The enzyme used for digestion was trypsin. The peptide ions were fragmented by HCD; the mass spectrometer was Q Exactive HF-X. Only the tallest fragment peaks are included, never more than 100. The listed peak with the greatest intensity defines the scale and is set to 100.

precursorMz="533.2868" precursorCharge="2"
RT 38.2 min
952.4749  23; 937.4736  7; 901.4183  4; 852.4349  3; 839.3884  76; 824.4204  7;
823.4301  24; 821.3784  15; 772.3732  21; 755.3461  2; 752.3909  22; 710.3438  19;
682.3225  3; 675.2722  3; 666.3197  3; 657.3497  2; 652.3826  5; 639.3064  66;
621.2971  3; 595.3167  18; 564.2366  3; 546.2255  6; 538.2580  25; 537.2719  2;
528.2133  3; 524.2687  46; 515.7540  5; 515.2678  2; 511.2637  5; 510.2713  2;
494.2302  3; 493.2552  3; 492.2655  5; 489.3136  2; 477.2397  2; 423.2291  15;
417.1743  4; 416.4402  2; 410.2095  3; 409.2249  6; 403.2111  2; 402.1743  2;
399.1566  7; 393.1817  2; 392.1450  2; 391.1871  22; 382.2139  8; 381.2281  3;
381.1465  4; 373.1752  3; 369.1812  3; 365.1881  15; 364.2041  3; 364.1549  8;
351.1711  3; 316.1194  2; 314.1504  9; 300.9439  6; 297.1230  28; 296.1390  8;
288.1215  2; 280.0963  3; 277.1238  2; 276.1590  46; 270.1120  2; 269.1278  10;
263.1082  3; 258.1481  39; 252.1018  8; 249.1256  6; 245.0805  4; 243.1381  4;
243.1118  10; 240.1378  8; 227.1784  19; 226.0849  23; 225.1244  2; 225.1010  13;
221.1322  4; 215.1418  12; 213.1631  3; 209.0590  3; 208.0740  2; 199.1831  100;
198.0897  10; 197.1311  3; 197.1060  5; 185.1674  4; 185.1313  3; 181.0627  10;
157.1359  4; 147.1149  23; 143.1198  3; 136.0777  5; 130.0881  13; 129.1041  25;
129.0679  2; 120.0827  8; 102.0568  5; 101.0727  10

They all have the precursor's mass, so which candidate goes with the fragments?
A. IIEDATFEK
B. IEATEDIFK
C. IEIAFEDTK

Option: A; peptide: IIEDATFEK. The counts of b and y ions that match are 8 for A, 6 for B and 6 for C.

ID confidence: fairly confident, 90%
Ion assignments: 102.0568 E immonium | 120.0827 F immonium | 129.1041 y1-H2O | 130.0881 y1-NH3 | 147.1149 y1 | 199.1831 a2 | 215.1418 int IE-CO | 221.1322 int TF-CO | 225.1244 int IE-H2O | 227.1784 b2 | 243.1381 int IE | 245.0805 int ED | 249.1256 int TF | 258.1481 y2-H2O | 270.1120 int DAT-H2O | 276.1590 y2 | 277.1238 int FE | 288.1215 int DAT | 316.1194 int EDA | 423.2291 y3 | 595.3167 y5 | 710.3438 y6 | 821.3784 y7-H2O | 839.3884 y7 | 952.4749 y8
Probable second peptide in the scan: QNALTFDEK (2+), giving 243.1118 b2 | 314.1504 b3 | 391.1871 y3 | 538.2580 y4 | 639.3064 y5 | 752.3909 y6 | 823.4301 y7 | 937.4736 y8